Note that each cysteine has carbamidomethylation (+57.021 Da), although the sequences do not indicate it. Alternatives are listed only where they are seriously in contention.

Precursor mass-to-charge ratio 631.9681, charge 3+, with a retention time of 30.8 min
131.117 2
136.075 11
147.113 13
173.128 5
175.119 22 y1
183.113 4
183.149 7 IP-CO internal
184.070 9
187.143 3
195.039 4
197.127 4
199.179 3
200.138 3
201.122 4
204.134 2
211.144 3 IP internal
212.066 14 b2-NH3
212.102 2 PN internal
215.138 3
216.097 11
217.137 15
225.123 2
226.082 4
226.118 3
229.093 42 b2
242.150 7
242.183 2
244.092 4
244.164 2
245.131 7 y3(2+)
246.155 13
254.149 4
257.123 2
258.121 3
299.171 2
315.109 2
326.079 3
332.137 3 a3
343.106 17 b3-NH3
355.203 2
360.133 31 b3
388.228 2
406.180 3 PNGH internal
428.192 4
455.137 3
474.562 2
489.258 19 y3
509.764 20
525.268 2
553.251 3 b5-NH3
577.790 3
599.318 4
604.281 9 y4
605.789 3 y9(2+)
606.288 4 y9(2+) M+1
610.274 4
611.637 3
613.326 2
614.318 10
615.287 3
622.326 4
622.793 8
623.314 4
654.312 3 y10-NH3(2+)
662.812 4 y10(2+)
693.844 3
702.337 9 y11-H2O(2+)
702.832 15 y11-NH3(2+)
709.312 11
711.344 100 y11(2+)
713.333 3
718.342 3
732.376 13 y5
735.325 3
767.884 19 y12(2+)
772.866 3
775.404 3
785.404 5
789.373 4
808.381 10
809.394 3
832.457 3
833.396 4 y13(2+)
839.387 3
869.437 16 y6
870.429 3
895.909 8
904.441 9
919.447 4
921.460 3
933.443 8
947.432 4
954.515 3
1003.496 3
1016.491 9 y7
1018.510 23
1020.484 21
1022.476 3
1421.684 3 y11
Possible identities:
1. NNMIPNGHFHKDWQR (confidence 99%)
Mods: none; Chemical formula: C83H120N28O22S; Precursor error: -1.5 ppm; Intensity explained: 51%; Backbone bonds with an ion: 11 of 14; Source protein: 60S ribosomal protein L13 (100116342, K7IV97); Order not fixed by the main ion series: G7-H8, W13-Q14

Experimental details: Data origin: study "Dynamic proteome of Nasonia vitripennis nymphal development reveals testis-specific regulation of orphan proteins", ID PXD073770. The sample material stems from Nasonia vitripennis. Protein digestion was performed with trypsin. Measurements were performed with Q Exactive HF as the instrument.